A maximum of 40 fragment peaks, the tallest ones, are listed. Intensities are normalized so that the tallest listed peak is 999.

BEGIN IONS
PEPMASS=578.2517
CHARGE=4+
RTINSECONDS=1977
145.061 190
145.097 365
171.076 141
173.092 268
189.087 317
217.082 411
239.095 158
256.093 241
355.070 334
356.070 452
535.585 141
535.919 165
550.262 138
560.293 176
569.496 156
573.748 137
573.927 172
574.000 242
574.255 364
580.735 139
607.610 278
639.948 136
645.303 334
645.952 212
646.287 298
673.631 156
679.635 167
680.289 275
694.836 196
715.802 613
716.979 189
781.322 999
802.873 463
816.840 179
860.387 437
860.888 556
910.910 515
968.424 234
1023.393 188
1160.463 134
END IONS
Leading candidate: GSETDTDSEVHESASDKDSVSK, probability 0.90
Monoisotopic mass: 2308.9779 Da; Error: -0.1 ppm; Explained intensity: 47%; Bond coverage: 8 of 21; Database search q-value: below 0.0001; Protein's organism: Mus musculus
Peak annotations:
860.888: y16++ 13C
910.910: y17++
802.873: y15++
860.387: y16++
574.255: prec-NH3++++ 13C
645.303: y12++
646.287: y18+++ 13C
607.610: y17+++
574.000: prec-NH3++++
256.093: b3-H2O
968.424: y18++
645.952: y18+++
694.836: y13++
145.061: b2
573.927: y16+++
679.635: y19+++
535.919: y15+++ 13C
535.585: y15+++
573.748: prec-H2O++++

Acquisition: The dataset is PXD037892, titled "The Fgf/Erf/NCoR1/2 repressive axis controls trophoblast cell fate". Taxon: Mus musculus. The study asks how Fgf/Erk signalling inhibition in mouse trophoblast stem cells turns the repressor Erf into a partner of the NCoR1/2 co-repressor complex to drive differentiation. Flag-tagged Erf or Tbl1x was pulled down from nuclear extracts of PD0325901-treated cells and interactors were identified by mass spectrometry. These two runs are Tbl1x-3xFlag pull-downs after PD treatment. Sample conditions: strain: TSGFP trophoblast stem cell line; material: trophoblast stem cells; genotype: Tbl1x-3xFlag overexpression; treatment: PD0325901; dose: 3 µM; extract: anti-FLAG co-immunoprecipitation of nuclear extract, on-bead digest; method: Orbitrap Fusion Lumos. Proteins were cut into peptides with trypsin. Note that fragmentation was by HCD.